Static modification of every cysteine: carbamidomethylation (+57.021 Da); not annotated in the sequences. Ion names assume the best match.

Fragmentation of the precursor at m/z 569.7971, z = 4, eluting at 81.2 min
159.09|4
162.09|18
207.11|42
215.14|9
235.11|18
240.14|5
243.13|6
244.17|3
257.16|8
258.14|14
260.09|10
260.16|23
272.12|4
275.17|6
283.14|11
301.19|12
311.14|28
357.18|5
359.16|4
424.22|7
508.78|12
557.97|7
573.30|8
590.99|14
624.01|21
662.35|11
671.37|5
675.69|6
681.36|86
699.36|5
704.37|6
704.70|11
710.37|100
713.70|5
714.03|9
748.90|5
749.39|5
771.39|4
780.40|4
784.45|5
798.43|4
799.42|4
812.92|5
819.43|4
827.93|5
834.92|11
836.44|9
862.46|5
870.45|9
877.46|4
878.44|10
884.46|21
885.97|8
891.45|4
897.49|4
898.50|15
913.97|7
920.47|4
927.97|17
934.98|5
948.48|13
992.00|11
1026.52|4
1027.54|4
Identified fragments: a2 (207.11), b2 (235.11), y2-18 (257.16), y2-17 (258.14), SGD internal (260.09), GDV internal (272.12), y2 (275.17), SGDV internal (359.16), b10^2 (508.78), y15^3 (557.97), y10^2 (573.30), y16^3 (590.99), y17^3 (624.01), y18^3 (662.35), y19^3 (681.36), y20^3 (710.37), y14-17^2 (771.39), y15-17^2 (827.93), y15^2 (836.44), y16-17^2 (877.46), y16^2 (885.97)
Peptide candidates:
- FSGDVVLAARDEERGQTAVQK 90%
Molecular formula: C96H158N30O34
Monoisotopic mass: 2275.1557 Da
Mass error: +1.6 ppm
Share of listed intensity explained: 52%
Backbone bonds with an ion: 9 of 20
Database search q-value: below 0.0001
From protein: Carbonyl reductase [NADPH] 1 (Cbr1, P48758)
Protein positions: 29-49
Taxon: Mus musculus
Observed mass: 2275.159 Da
Order taken from the database: L7-R10, E12-V19, Q20-K21

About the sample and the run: Species of origin: Mus musculus. Sample conditions: material: primary hepatocytes; genotype: liver-specific Cluh knockout. Enzyme used for proteolysis: trypsin. Which instrument and fragmentation? Q Exactive and HCD.